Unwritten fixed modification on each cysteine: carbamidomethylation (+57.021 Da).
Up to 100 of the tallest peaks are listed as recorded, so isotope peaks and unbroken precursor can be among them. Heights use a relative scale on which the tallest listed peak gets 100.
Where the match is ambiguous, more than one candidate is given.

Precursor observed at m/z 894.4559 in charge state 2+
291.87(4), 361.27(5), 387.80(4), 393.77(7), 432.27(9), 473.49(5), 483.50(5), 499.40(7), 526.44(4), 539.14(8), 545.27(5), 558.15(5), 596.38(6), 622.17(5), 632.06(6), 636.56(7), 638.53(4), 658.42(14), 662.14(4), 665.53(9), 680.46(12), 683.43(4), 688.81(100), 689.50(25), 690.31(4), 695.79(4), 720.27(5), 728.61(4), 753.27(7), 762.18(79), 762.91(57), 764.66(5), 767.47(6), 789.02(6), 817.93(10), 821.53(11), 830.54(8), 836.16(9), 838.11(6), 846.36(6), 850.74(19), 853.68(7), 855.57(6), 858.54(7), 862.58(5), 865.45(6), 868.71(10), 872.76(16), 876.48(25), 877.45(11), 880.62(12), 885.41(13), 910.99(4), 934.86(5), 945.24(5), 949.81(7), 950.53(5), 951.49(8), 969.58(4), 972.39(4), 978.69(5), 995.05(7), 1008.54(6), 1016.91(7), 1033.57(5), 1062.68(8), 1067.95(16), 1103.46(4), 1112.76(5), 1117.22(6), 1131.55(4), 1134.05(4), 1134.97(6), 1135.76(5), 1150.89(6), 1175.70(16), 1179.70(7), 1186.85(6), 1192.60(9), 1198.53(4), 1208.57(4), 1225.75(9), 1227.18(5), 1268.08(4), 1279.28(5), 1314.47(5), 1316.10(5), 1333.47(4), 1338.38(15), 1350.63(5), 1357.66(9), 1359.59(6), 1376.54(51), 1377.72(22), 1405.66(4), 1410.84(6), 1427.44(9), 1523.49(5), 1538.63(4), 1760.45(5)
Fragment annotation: 361.27 y3; 432.27 y4; 545.27 y5; 658.42 y6; 821.53 y7; 1192.60 y11; 1376.54 y13; 688.81 y13++; 762.18 y14++; 596.38 b5; 767.47 b7; 1175.70 y11-NH3; 1359.59 y13-NH3; 836.16 b8-H2O; 950.53 b9-NH3; 1225.75 b11-H2O; 1538.63 b14-H2O; 885.41 precursor-H2O++; 1377.72 y13 M+1
Sequence: YTFPSGNSLYLLAEGR (confidence 0.99)
Modifications: none | Chemical formula: C82H122N20O25 | Error: +4.6 ppm | Intensity explained: 38% | Organism: Akkermansia muciniphila

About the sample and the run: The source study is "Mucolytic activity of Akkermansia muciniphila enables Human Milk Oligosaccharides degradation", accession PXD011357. Source species: Akkermansia muciniphila ATCC BAA-835. Conditions of this sample: strain: Muc T (ATCC BAA-835); material: cells; genotype: wild type; medium: basal medium with 0.5% purified mucin; time: 15 h. Proteins were digested with trypsin. Acquisition details: instrument LTQ Orbitrap, fragmentation CID. Low-resolution MS/MS; allow 0.5 m/z on fragment masses.